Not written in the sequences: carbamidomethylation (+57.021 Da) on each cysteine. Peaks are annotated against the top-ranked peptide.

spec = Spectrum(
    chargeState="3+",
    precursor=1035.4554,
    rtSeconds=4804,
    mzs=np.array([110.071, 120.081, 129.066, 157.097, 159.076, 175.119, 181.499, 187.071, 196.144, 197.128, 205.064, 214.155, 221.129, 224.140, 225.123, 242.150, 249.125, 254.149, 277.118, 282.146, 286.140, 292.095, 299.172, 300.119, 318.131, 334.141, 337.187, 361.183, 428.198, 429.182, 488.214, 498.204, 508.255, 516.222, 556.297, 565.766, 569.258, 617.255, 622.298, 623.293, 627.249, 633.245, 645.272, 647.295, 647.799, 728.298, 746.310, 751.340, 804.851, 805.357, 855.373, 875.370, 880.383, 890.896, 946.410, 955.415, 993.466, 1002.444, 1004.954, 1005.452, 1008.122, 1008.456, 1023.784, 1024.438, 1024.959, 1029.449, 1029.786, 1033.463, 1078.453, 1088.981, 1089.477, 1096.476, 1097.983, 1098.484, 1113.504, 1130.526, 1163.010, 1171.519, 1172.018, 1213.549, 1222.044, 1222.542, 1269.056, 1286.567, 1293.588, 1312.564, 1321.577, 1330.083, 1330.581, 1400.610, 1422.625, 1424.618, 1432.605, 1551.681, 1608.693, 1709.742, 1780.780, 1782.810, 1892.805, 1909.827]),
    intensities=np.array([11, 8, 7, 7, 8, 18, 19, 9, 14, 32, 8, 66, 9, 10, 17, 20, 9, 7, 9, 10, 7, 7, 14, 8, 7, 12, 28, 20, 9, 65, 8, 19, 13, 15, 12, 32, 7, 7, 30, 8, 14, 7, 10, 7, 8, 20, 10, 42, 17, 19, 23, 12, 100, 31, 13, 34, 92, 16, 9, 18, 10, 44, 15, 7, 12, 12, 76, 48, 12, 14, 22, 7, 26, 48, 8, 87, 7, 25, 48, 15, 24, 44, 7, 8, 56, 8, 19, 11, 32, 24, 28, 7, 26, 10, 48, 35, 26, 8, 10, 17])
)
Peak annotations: 175.119 -> y(1) | 361.183 -> y(3) | 508.255 -> y(4) | 622.298 -> y(5) | 751.340 -> y(6) | 880.383 -> y(7) | 993.466 -> y(8) | 1130.526 -> y(9) | 565.766 -> y(9)^2 | 1293.588 -> y(10) | 647.295 -> y(10)^2 | 1422.625 -> y(11) | 1551.681 -> y(12) | 1608.693 -> y(13) | 804.851 -> y(13)^2 | 1709.742 -> y(14) | 855.373 -> y(14)^2 | 1780.780 -> y(15) | 890.896 -> y(15)^2 | 1909.827 -> y(16) | 955.415 -> y(16)^2 | 1004.954 -> y(17)^2 | 1033.463 -> y(18)^2 | 1097.983 -> y(19)^2 | 1171.519 -> y(20)^2 | 1222.044 -> y(21)^2 | 1286.567 -> y(22)^2 | 1330.083 -> y(23)^2 | 242.150 -> b(2) | 299.172 -> b(3) | 1096.476 -> b(10) | 1113.504 -> y(9)-NH3 | 1892.805 -> y(16)-NH3 | 946.410 -> y(16)-H2O^2 | 1024.959 -> y(18)-NH3^2 | 1088.981 -> y(19)-H2O^2 | 1089.477 -> y(19)-NH3^2 | 1163.010 -> y(20)-NH3^2 | 1321.577 -> y(23)-NH3^2 | 224.140 -> b(2)-H2O | 225.123 -> b(2)-NH3 | 282.146 -> b(3)-NH3 | 428.198 -> b(4)-H2O | 429.182 -> b(4)-NH3 | 746.310 -> b(7)-NH3 | 1078.453 -> b(10)-H2O | 214.155 -> a(2) | 1029.449 -> precursor-H2O^3 | 1029.786 -> precursor-NH3^3 | 157.097 -> internal-GV | 159.076 -> internal-TG | 187.071 -> internal-EG | 205.064 -> internal-GM[Oxidation] | 221.129 -> internal-TF-CO | 249.125 -> internal-TF | 277.118 -> internal-FE | 286.140 -> internal-EGV | 292.095 -> internal-GM[Oxidation]S | 300.119 -> internal-SET-H2O | 318.131 -> internal-SET | 334.141 -> internal-FEG | 110.071 -> immonium H | 120.081 -> immonium F | 647.799 -> y(10)^2 iso1 | 805.357 -> y(13)^2 iso1 | 1005.452 -> y(17)^2 iso1 | 1098.484 -> y(19)^2 iso1 | 1172.018 -> y(20)^2 iso1 | 1222.542 -> y(21)^2 iso1 | 1330.581 -> y(23)^2 iso1
Best match: QLGM[Oxidation]SETFEGVEATGEEYHIEENFGER - 0.99
Modifications: oxidation on M4
Matched intensity: 80%
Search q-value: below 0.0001
Protein match: Ribosomal protein RPL5 (RPL5, A0A125YYH8)
Species: Toxoplasma gondii
Measured neutral mass: 3103.344 Da
Order not fixed by the main ion series: Q1-L2, G25-E26

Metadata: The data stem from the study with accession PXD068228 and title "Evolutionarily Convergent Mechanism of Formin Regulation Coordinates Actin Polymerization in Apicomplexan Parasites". Organism: Toxoplasma gondii ME49. Experimental condition: strain: ME49; extract: in-gel tryptic digest. Proteins were proteolysed with trypsin. Instrument used: Orbitrap Eclipse.